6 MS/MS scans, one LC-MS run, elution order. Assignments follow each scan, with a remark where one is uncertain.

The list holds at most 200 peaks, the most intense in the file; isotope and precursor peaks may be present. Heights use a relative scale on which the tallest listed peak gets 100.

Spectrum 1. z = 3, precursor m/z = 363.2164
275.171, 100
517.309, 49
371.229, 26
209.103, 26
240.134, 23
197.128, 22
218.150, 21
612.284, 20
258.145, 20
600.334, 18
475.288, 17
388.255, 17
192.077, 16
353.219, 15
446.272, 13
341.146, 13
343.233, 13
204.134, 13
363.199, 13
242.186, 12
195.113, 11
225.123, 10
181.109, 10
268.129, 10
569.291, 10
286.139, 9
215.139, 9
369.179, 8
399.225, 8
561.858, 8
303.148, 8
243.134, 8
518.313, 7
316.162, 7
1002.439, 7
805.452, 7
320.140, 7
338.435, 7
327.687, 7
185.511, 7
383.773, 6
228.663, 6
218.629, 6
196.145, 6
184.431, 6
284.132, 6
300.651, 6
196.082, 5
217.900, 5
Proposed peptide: IKEIESIGAK
Match probability: 99%
Other candidates: nothing close
Precursor error: -1.0 ppm
Peak identities:
ion	m/z
y3	275.17
b3	371.23
y2	218.15
y3-NH3	258.15
y5	475.29
y4	388.26
b3-H2O	353.22
a3	343.23
b2	242.19

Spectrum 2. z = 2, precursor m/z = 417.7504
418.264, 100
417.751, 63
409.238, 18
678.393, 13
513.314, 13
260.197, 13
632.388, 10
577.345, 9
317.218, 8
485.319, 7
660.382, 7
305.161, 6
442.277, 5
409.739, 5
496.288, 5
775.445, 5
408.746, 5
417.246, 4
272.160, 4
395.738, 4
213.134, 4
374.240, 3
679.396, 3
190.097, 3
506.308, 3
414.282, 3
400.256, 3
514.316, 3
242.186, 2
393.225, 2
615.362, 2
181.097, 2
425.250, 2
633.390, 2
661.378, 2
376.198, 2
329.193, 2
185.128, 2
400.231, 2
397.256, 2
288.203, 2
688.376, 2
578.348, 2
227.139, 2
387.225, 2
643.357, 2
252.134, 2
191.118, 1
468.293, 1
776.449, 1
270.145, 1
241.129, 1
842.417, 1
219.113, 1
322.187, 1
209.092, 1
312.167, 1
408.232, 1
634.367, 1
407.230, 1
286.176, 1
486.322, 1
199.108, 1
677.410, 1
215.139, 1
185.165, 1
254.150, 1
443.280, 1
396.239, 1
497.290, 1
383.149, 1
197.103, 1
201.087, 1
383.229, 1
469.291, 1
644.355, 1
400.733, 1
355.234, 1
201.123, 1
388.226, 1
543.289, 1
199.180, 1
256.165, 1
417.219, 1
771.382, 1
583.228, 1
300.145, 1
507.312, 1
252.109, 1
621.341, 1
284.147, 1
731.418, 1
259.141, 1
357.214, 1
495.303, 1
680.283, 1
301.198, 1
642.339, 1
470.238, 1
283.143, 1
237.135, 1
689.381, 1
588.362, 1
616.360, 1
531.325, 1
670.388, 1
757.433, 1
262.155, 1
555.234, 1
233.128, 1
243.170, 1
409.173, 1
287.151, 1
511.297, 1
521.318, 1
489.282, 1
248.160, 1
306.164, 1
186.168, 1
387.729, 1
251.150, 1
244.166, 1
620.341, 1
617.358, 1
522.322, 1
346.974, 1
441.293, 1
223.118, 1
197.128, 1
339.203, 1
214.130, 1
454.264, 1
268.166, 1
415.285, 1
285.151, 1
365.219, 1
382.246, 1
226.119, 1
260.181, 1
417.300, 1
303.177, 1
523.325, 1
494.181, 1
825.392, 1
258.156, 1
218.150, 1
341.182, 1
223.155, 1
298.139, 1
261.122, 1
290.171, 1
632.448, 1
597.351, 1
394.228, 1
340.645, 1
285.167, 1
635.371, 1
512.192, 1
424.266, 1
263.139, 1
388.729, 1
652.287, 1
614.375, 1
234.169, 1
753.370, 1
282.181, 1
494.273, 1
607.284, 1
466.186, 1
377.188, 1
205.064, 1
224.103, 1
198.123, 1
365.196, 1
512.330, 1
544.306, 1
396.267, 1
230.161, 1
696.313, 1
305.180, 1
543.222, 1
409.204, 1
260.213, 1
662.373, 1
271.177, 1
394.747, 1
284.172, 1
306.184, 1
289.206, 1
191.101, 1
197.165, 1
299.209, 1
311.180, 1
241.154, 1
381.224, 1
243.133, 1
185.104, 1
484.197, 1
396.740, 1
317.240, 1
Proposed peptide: RTALAFR
Match probability: 99%
Other candidates: nothing close
Precursor error: -1.1 ppm
Peak identities:
ion	m/z
precursor^2	417.75
precursor-NH3^2	409.24
y6	678.39
b5	513.31
a6	632.39
y5	577.35
a5	485.32
b6	660.38
y2-NH3	305.16
b4	442.28
precursor-NH3^2 13C	409.74
b5-NH3	496.29
precursor-H2O^2	408.75
y6 13C	679.40
y4	506.31
a4	414.28
b5 13C	514.32
y3	393.23
b4-NH3	425.25
a6 13C	633.39
y3-NH3	376.20
b3	329.19
int. AL	185.13
y5 13C	578.35
b6-NH3	643.36
int. AF-CO	191.12
b2-NH3	241.13
int. AF	219.11
y2	322.19
b3-NH3	312.17
int. TAL	286.18
a5 13C	486.32
b4 13C	443.28
b5-NH3 13C	497.29
b6-NH3 13C	644.36
int. ALA	256.17
y4 13C	507.31
int. TALA	357.21
b5-H2O	495.30
a3	301.20
y4-NH3	489.28
y2-NH3 13C	306.16
int. TAL-H2O	268.17
a4 13C	415.29
b2	258.16
y3 13C	394.23
b4-H2O	424.27
a2	230.16
b3-H2O	311.18

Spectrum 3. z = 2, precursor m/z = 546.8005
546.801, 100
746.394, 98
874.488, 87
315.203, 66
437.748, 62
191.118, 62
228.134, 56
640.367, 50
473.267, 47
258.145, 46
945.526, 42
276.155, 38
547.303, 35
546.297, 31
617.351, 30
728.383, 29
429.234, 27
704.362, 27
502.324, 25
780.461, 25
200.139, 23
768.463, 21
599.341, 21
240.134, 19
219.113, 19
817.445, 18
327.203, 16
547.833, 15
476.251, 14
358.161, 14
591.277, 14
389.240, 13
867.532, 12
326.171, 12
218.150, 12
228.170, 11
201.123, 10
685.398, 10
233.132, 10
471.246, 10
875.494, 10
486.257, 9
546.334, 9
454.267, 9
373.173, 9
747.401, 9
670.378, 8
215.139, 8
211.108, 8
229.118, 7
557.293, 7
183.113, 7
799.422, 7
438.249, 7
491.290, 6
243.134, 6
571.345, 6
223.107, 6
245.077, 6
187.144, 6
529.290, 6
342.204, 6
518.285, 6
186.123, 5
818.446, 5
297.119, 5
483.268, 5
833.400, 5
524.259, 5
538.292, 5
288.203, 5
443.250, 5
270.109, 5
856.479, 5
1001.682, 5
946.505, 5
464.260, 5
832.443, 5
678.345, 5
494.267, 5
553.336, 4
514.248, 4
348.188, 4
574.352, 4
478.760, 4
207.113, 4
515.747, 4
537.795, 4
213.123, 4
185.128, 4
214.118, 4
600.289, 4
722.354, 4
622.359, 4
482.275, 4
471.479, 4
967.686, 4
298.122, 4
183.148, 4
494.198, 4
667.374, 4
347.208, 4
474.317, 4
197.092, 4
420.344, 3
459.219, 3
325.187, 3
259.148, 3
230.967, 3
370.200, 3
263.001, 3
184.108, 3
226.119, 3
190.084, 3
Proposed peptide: FAKEDLLEK
Match probability: 99%
Other candidates: nothing close
Precursor error: +0.2 ppm
Peak identities:
ion	m/z
precursor^2	546.80
y6	746.39
y7	874.49
y7^2	437.75
a2	191.12
y8^2	473.27
y2-H2O	258.15
y8	945.53
y2	276.16
precursor^2 13C	547.30
y5	617.35
y6-H2O	728.38
y7-NH3^2	429.23
b6	704.36
y4	502.32
int. AK	200.14
y5-H2O	599.34
b2	219.11
b7	817.45
b4	476.25
int. EDL	358.16
b5	591.28
y3	389.24
int. DL-CO	201.12
int. EDLL	471.25
y7 13C	875.49
int. KEDL	486.26
int. KED	373.17
y6 13C	747.40
int. LE-CO	215.14
int. DL	229.12
y7^2 13C	438.25
int. LE	243.13
int. ED	245.08
int. DLL	342.20
b7 13C	818.45
precursor-NH3^2	538.29
y7-H2O	856.48
y8-H2O^2	464.26
precursor-H2O^2	537.80
b3	347.21
y2-H2O 13C	259.15

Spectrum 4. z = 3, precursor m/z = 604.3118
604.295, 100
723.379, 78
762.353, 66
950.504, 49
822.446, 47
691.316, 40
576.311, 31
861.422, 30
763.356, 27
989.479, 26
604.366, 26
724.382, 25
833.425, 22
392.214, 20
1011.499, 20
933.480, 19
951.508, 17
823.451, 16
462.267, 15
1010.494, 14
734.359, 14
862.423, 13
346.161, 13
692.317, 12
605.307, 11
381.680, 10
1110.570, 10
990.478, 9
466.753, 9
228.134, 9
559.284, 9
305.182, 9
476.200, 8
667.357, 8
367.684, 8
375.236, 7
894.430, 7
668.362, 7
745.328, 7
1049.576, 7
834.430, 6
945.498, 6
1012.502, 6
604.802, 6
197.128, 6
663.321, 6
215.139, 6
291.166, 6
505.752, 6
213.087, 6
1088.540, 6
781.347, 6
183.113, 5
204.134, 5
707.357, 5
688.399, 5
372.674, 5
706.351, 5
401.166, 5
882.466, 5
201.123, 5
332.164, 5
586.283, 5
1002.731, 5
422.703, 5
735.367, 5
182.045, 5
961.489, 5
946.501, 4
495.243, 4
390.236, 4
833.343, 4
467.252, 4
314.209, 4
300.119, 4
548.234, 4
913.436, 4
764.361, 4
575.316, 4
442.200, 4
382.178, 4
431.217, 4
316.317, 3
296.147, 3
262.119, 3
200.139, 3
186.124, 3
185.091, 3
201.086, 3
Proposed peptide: QRYNEAVQVFNSSIR
Match probability: 99%
Other candidates: nothing close
Precursor error: +0.8 ppm
Peak identities:
ion	m/z
y6	723.38
b6	762.35
y8	950.50
y7	822.45
b5	691.32
y5	576.31
b7	861.42
b6 13C	763.36
b8	989.48
y6 13C	724.38
y14-NH3^2	833.43
y8-NH3	933.48
y8 13C	951.51
y7 13C	823.45
y4	462.27
a6	734.36
b7 13C	862.42
b5^2	346.16
b5 13C	692.32
b6^2	381.68
b8 13C	990.48
y8-H2O^2	466.75
int. VQ	228.13
y5-NH3	559.28
y3	375.24
b6-NH3	745.33
y9	1049.58
a5	663.32
b9	1088.54
int. SI-H2O	183.11
b6-H2O^2	372.67
y6-NH3	706.35
int. SI	201.12
b7-NH3^2	422.70
a6 13C	735.37
a8	961.49
b8^2	495.24
y8-H2O^2 13C	467.25
b6 13C2	764.36
b7^2	431.22
int. FN	262.12
int. VQ-CO	200.14
int. EA	201.09

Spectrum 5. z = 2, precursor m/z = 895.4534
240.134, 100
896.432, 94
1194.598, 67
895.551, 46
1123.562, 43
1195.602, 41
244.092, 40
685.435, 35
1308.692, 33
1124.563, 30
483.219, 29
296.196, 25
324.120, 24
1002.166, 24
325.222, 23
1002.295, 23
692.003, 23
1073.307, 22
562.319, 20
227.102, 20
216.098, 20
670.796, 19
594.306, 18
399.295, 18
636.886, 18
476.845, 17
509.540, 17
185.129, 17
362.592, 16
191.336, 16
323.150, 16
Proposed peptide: NEPAAIAGFLEDTSNLK
Match probability: 90%
Other candidates: nothing close
Precursor error: +1.6 ppm
Peak identities:
ion	m/z
int. PAA	240.13
y11	1194.60
y10	1123.56
y11 13C	1195.60
b2	244.09
y10 13C	1124.56
b5	483.22
b3-NH3	324.12
y5	562.32
a2	216.10

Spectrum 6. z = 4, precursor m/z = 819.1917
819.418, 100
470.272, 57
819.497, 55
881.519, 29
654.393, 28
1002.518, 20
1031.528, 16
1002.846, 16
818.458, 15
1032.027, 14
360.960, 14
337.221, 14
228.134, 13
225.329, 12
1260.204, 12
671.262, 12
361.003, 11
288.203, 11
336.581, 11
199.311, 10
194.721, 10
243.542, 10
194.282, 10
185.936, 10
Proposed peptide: GPYGNRFPIEEFEGKNLLFIAGGIALPPTR
Match probability: 60%
Other candidates: nothing close
Peak identities:
ion	m/z
y4	470.27
y9	881.52
y6	654.39
b9	1002.52
b18^2	1031.53
b18^2 13C	1032.03
int. NL	228.13

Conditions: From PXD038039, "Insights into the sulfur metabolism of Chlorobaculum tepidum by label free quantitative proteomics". The biological material was derived from Chlorobaculum tepidum TLS. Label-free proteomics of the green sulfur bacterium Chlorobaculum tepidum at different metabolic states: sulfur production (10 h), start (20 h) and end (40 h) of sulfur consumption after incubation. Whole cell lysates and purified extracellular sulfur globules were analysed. Recorded for this sample: material: whole cell lysate; time: 40 hours post incubation. Digest: trypsin. For these spectra the fragmentation method was HCD.